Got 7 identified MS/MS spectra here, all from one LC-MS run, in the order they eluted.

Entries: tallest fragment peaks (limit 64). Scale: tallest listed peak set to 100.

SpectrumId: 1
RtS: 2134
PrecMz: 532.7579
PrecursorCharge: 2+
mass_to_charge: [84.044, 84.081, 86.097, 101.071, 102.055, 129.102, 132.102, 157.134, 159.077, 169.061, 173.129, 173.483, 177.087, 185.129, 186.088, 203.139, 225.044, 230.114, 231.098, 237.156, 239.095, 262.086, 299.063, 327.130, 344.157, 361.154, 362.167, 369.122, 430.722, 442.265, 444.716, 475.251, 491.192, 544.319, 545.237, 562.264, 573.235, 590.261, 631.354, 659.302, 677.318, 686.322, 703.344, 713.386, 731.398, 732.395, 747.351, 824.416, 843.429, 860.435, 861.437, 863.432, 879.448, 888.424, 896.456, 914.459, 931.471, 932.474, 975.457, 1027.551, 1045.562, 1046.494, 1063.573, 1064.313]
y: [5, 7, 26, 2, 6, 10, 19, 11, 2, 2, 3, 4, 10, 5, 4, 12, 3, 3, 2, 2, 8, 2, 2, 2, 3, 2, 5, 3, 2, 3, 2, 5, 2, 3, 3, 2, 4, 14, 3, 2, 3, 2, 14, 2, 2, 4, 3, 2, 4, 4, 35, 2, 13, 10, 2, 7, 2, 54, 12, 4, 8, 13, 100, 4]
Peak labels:
* 177.087 = y2 +SA
* 362.167 = y4 +GQ
* 475.251 = y5 +I
* 230.114 = b2 +TQ
* 491.192 = b4 +M[Oxidation]N
* 590.261 = b5 +V
* 703.344 = b6 +I
* 888.424 = b8 +GQ
* 975.457 = b9 +S
* 159.077 = y2-H2O
* 344.157 = y4-H2O
* 573.235 = b5-NH3
* 686.322 = b6-NH3
* 562.264 = a5
* 860.435 = a8
* 361.154 = internal M[Oxidation]NV
* 84.044 = imm Q-NH3
* 86.097 = imm L/I
* 101.071 = imm Q
Proposed peptides: {"TQM[Oxidation]NVIGQSA": 0.99}
Cleavages seen: 6 of 9
Source protein: SCY1-like protein 2 (SCYL2, Q6P3W7)

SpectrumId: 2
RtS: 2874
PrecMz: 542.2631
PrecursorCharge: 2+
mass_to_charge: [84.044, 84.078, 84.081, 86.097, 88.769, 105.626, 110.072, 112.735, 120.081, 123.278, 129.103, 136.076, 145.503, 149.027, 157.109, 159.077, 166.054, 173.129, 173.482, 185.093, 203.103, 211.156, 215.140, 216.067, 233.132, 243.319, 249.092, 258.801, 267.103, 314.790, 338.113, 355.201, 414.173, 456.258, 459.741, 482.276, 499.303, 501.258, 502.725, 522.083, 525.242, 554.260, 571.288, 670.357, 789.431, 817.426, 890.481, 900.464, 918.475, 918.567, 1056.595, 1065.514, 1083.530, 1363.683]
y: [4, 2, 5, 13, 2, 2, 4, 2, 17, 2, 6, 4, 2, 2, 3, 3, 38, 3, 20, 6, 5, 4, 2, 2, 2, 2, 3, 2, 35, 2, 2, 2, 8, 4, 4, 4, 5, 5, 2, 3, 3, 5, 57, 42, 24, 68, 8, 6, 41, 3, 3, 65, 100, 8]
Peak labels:
* 166.054 = y1 +M[Oxidation]
* 267.103 = y2 +T
* 414.173 = y3 +F
* 456.258 = b4
* 571.288 = b5 +D
* 670.357 = b6 +V
* 817.426 = b7 +F
* 918.475 = b8 +T
* 459.741 = b8++
* 203.103 = y2-CH4SO
* 249.092 = y2-H2O
* 554.260 = b5-NH3
* 900.464 = b8-H2O
* 789.431 = a7
* 890.481 = a8
* 1083.530 = p
* 84.044 = imm E-H2O
* 120.081 = imm F
Proposed peptides: {"RVAEDVFTM[Oxidation]": 0.99}
Cleavages seen: 5 of 8
Source protein: Tubby protein homolog (TUB, P50607)

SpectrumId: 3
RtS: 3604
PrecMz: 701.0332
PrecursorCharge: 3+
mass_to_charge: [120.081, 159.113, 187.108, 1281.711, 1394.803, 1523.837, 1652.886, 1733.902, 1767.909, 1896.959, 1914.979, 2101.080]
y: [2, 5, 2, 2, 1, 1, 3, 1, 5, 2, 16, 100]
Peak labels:
* 1281.711 = y11
* 1394.803 = y12 +L
* 1523.837 = y13 +E
* 1652.886 = y14 +E
* 1767.909 = y15 +D
* 1914.979 = y16 +F
* 187.108 = b2 +SV
* 1896.959 = y16-H2O
* 159.113 = a2
* 2101.080 = p
* 120.081 = imm F
Proposed peptides: {"SVFDEELTNTSKKALKQY": 0.90}
Cleavages seen: 6 of 17
Source protein: Probable ATP-dependent RNA helicase DDX27 (DDX27, Q96GQ7)

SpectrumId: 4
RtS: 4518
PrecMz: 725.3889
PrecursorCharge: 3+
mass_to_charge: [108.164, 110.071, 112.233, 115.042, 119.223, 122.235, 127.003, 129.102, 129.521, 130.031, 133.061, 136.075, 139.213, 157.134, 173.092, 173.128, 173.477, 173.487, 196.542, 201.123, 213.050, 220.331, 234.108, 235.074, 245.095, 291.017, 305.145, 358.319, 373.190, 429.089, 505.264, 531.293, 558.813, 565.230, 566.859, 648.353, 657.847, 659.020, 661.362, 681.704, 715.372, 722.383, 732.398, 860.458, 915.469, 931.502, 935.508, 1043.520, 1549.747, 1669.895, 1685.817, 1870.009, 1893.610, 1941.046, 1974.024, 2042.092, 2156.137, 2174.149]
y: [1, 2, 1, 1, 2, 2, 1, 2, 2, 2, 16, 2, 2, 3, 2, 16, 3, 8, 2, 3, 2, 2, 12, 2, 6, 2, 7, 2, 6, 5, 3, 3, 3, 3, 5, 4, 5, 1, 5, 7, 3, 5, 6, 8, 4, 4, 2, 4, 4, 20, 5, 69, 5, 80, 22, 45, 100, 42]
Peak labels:
* 133.061 = y1 +N
* 234.108 = y2 +T
* 305.145 = y3 +A
* 505.264 = y5 +SL
* 661.362 = y6 +R
* 732.398 = y7 +A
* 860.458 = y8 +Q
* 931.502 = y9 +A
* 1974.024 = y18
* 201.123 = b2 +SL
* 657.847 = b12++
* 1669.895 = b15 +QAR
* 1870.009 = b17 +SL
* 935.508 = b17++
* 1941.046 = b18 +A
* 2042.092 = b19 +T
* 715.372 = y7-NH3
* 1043.520 = y10-NH3
* 173.128 = a2
* 2174.149 = p
* 173.092 = internal AT
* 245.095 = internal PM[Oxidation]
* 373.190 = internal PM[Oxidation]K
Proposed peptides: {"SLPM[Oxidation]KLVSLEEAQARSLATN": 0.90}
Cleavages seen: 9 of 19
Source protein: Rho GTPase-activating protein 31 (ARHGAP31, Q2M1Z3)

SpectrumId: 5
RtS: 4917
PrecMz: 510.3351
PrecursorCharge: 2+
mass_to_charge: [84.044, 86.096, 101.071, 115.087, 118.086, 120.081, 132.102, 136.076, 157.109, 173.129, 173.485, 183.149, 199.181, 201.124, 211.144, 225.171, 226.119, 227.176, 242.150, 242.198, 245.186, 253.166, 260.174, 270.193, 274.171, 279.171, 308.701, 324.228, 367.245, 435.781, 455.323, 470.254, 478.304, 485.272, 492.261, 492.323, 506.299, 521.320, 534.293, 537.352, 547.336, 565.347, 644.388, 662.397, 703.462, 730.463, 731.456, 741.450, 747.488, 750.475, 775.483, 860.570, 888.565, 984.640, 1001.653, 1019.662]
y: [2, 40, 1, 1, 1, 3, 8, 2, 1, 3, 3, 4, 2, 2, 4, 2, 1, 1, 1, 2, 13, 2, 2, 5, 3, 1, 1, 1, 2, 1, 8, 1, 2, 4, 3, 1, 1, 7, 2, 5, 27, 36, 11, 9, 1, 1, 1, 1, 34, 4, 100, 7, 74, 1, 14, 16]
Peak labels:
* 132.102 = y1 +L
* 245.186 = y2 +L
* 455.323 = y4 +PL
* 750.475 = y7 +PPT
* 270.193 = b2 +RL
* 367.245 = b3 +P
* 565.347 = b5 +PT
* 662.397 = b6 +P
* 775.483 = b7 +L
* 888.565 = b8 +L
* 227.176 = y2-H2O
* 253.166 = b2-NH3
* 547.336 = b5-H2O
* 274.171 = b5-H2O++
* 644.388 = b6-H2O
* 435.781 = b8-H2O++
* 242.198 = a2
* 537.352 = a5
* 747.488 = a7
* 860.570 = a8
* 1019.662 = p
* 183.149 = internal LP-CO
* 211.144 = internal LP
* 324.228 = internal PLL
* 506.299 = internal PPTPL
* 86.096 = imm L/I
Proposed peptides: {"RLPPTPLLL": 0.99}
Cleavages seen: 6 of 8
Source protein: Lipid droplet-regulating VLDL assembly factor AUP1 (AUP1, Q9Y679)

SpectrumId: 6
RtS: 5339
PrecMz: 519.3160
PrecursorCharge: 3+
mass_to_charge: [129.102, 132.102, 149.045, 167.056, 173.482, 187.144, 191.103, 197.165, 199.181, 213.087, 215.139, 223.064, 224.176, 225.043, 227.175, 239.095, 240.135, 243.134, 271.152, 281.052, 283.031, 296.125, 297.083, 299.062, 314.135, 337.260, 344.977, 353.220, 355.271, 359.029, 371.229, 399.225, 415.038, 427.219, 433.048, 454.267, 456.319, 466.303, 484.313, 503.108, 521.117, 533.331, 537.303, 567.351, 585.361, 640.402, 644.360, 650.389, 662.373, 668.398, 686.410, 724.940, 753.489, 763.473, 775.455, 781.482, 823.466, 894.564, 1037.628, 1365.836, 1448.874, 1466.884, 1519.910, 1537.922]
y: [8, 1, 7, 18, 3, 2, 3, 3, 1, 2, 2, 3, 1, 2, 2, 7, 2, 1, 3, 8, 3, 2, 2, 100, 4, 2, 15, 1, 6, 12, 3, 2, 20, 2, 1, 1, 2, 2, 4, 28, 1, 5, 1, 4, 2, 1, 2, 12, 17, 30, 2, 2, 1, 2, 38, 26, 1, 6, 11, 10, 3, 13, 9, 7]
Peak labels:
* 191.103 = y2 +TA
* 533.331 = y5 +KLT
* 662.373 = y6 +E
* 775.455 = y7 +L
* 355.271 = b3 +KLL
* 567.351 = b5 +PD
* 668.398 = b6 +T
* 781.482 = b7 +I
* 894.564 = b8 +L
* 1365.836 = b12
* 1466.884 = b13 +T
* 644.360 = y6-H2O
* 224.176 = b2-H2O
* 337.260 = b3-H2O
* 650.389 = b6-H2O
* 763.473 = b7-H2O
* 1448.874 = b13-H2O
* 724.940 = b13-H2O++
* 640.402 = a6
* 753.489 = a7
* 296.125 = internal PDT-H2O
* 314.135 = internal PDT
* 353.220 = internal LEK-H2O
* 371.229 = internal LEK
* 427.219 = internal LPDT
* 484.313 = internal ILEK
Proposed peptides: {"KLLPDTILEKLTTA": 0.99}
Cleavages seen: 8 of 13
Source protein: U3 small nucleolar RNA-associated protein NOL7 (NOL7, Q9UMY1)

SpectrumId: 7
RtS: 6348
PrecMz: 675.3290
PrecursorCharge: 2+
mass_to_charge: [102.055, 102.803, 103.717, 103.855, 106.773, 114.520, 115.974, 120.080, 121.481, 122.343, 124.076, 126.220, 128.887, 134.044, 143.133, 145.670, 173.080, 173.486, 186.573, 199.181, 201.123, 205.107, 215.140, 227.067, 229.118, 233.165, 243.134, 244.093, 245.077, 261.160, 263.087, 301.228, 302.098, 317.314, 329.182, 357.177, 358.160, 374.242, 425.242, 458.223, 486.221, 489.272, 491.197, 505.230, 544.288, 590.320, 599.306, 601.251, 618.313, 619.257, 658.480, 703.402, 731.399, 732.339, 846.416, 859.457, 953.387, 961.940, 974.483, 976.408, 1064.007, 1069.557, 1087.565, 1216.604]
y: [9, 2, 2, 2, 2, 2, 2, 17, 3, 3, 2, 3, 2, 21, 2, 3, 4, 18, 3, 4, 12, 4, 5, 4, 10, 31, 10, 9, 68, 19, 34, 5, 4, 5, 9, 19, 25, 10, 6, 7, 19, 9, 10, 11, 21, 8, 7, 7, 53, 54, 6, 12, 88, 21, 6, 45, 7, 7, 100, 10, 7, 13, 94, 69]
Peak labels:
* 134.044 = y1 +D
* 263.087 = y2 +E
* 491.197 = y4 +DI
* 619.257 = y6 +GA
* 732.339 = y7 +I
* 976.408 = y9 +DE
* 261.160 = b2 +FI
* 374.242 = b3 +L
* 489.272 = b4 +D
* 618.313 = b5 +E
* 731.399 = b6 +I
* 859.457 = b8 +GA
* 974.483 = b9 +D
* 1087.565 = b10 +I
* 1216.604 = b11 +E
* 245.077 = y2-H2O
* 358.160 = y3-H2O
* 601.251 = y6-H2O
* 1069.557 = b10-H2O
* 233.165 = a2
* 590.320 = a5
* 703.402 = a6
* 201.123 = internal LD-CO
* 215.140 = internal EI-CO
* 229.118 = internal LD
* 243.134 = internal EI
* 244.093 = internal GAD
* 357.177 = internal IGAD
* 102.055 = imm E
* 120.080 = imm F
Proposed peptides: {"FILDEIGADIED": 0.99}
Cleavages seen: 9 of 11
Source protein: Pyrroline-5-carboxylate reductase 1, mitochondrial (PYCR1, P32322)

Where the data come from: The biological source of the sample is Homo sapiens. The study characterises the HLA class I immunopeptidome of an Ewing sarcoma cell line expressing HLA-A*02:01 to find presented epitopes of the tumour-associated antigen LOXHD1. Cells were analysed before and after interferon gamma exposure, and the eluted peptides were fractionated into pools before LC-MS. Sample details: run type: fraction series; strain: SK-N-MC expressing HLA-A*02:01; material: cells; health: Ewing sarcoma; treatment: untreated; extract: HLA class I peptides (bb7.2 immunoprecipitation); fraction: 3. A protease was not used on the sample before the peptides were measured. Measurements were performed with Orbitrap Fusion as the instrument.